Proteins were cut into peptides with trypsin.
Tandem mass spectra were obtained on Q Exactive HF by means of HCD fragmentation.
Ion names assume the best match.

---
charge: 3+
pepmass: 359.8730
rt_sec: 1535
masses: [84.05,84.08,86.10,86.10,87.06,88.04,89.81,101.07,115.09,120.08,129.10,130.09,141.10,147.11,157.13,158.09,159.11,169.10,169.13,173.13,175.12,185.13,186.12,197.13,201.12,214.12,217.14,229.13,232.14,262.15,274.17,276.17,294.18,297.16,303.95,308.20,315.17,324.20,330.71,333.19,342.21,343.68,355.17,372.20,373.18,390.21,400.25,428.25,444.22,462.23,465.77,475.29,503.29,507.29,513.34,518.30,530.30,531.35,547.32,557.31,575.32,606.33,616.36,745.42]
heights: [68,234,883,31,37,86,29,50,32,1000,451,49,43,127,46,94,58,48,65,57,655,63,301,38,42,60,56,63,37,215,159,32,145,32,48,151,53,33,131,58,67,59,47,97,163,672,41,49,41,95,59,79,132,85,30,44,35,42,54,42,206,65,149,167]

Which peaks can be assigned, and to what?
y1 +R (175.12), y2 +S (262.15), y3 +Q (390.21), y4 +I (503.29), y6 +EL (745.42), y8++ +GK (465.77), b3 +FGK (333.19), b4 +E (462.23), b5 +L (575.32), y1-NH3 (158.09), y3-H2O (372.20), y3-NH3 (373.18), y7-H2O++ (428.25), b4-H2O (444.22), b5-H2O (557.31), a5 (547.32), internal GK (186.12), internal GKE-H2O (297.16), internal GKE (315.17), E-H2O immonium (84.05), K-NH3 immonium (84.08), L/I immonium (86.10), Q immonium (101.07), F immonium (120.08)

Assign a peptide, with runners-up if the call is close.
FGKELIQSR 0.99

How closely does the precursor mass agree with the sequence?
theoretical_mz=359.8732; error=-0.6 ppm.

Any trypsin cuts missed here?
Uncut after K3; total 1.